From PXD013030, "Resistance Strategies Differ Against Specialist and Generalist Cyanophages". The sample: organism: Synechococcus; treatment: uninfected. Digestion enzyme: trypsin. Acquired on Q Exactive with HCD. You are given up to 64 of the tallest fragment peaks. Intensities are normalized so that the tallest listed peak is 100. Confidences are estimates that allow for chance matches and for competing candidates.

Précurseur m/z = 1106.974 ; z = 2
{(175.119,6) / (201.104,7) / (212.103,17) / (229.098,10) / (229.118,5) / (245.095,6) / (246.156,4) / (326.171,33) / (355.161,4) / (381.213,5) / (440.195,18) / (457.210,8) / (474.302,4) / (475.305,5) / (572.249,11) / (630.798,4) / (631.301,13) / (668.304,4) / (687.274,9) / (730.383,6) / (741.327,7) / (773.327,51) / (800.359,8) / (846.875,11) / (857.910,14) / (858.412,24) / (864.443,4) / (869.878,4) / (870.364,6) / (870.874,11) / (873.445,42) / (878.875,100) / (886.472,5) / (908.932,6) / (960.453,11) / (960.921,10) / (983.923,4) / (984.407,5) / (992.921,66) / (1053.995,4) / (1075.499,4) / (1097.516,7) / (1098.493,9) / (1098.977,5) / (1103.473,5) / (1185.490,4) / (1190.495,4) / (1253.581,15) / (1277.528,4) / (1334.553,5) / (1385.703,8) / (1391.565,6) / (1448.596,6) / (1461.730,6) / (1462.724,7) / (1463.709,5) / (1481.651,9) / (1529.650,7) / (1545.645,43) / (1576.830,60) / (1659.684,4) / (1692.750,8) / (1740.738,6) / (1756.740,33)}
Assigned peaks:
y1 +R 175.119
y4 +YM[Oxidation]S 572.249
y5 +D 687.274
y6 +I 800.359
y9 +STD 1103.473
y10 +S 1190.495
y11 +S 1277.528
y12 +G 1334.553
y13 +G 1391.565
y14 +G 1448.596
y15 +P 1545.645
y15(2+) 773.327
y16 +N 1659.684
y17 +P 1756.740
y17(2+) 878.875
y19(2+) +PM 992.921
b2 +DL 229.118
b3 +P 326.171
b4 +M 457.210
b6 +PN 668.304
y15-CH4SO 1481.651
y15-CH4SO(2+) 741.327
y17-CH4SO 1692.750
y17-CH4SO(2+) 846.875
y17-NH3(2+) 870.364
y19-CH4SO(2+) 960.921
y19-H2O(2+) 983.923
y19-NH3(2+) 984.407
int. PM-CO 201.104
int. PN 212.103
int. PM 229.098
int. PMPN 440.195
Candidate: DLPMPNPGGGSSSTDIDYM[Oxidation]SR
Confidence in the match: 0.99
Modified residues: oxidation on M19
Share of listed intensity explained: 62%
Measured neutral mass: 2211.933 Da
Order not fixed by the main ion series: D1-L2, S13-D15, Y18-S20